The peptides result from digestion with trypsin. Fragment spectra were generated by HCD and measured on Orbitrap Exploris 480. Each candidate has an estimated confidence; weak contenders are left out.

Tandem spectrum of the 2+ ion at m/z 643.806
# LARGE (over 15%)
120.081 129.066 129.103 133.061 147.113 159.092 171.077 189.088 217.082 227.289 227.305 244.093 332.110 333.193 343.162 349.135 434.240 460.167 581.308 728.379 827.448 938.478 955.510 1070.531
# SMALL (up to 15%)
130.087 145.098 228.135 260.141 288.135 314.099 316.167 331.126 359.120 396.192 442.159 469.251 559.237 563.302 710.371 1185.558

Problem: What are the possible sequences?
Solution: TDDQVFFTWK
Probability correct: 0.99

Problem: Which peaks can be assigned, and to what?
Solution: 728.379: y5, 217.082: b2, 434.240: y3, 581.308: y4, 333.193: y2, 189.088: a2, 244.093: int DQ, 827.448: y6, 1070.531: y8, 332.110: b3, 147.113: y1, 460.167: b4, 159.092: imm(W), 120.081: imm(F), 129.103: y1-H2O, 938.478: y7-NH3, 343.162: int DQV, 955.510: y7, 260.141: int TW-CO, 359.120: int DDQ, 1185.558: y9, 314.099: b3-H2O, 130.087: y1-NH3, 442.159: b4-H2O, 559.237: b5, 288.135: int TW, 316.167: y2-NH3, 396.192: int FFT, 469.251: y7-H2O++, 710.371: y5-H2O, 228.135: int QV, 563.302: y4-H2O